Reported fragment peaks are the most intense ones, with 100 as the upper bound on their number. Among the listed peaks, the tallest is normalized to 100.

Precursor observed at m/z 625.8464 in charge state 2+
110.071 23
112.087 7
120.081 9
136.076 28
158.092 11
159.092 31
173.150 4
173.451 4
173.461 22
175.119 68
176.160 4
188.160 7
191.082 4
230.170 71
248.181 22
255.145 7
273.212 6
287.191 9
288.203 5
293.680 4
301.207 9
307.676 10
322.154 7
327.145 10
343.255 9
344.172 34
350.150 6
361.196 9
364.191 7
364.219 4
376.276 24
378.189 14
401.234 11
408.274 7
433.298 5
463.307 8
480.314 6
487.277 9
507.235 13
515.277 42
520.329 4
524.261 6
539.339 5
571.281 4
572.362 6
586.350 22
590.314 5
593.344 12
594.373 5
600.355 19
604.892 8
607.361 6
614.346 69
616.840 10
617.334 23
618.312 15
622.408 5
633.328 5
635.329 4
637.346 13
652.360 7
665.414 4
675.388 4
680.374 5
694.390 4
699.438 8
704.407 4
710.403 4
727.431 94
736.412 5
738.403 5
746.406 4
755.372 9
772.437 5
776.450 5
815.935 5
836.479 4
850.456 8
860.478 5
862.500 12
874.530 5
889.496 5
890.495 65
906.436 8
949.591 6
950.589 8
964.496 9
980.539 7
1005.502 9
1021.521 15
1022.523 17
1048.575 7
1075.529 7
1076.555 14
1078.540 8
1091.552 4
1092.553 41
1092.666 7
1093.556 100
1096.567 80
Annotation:
mz,ion
112.087,imm(R-NH3)
136.076,imm(Y)
158.092,y1-NH3
159.092,imm(W)
175.119,y1
230.170,cleaved tag
287.191,b1
322.154,int YW-CO
344.172,y2-NH3
350.150,int YW
361.196,y2
401.234,b2
507.235,y3-NH3
515.277,b3
524.261,y3
586.350,a4
614.346,b4
616.840,precursor-H2O 2+
617.334,precursor-NH3 2+
637.346,y4
699.438,a5
710.403,b5-NH3
727.431,b5
736.412,y5
850.456,y6
862.500,a6
890.495,b6
964.496,y7
Shortlist:
1. (tmt)-GNNVLYWR - 99%
PTMs: a TMT 6/10/11-plex tag on the N-terminus; Molecular formula: C55[13C]4H88N15[15N]O14; Precursor mass error: +1.0 ppm; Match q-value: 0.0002

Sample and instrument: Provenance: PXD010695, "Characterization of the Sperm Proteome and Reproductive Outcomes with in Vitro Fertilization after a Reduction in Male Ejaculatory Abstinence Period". The sample was taken from Homo sapiens. Recorded for this sample: material: sperm from semen; clinical group: normal. Digest: trypsin. Fragmentation was carried out by HCD, with Orbitrap Fusion as the instrument.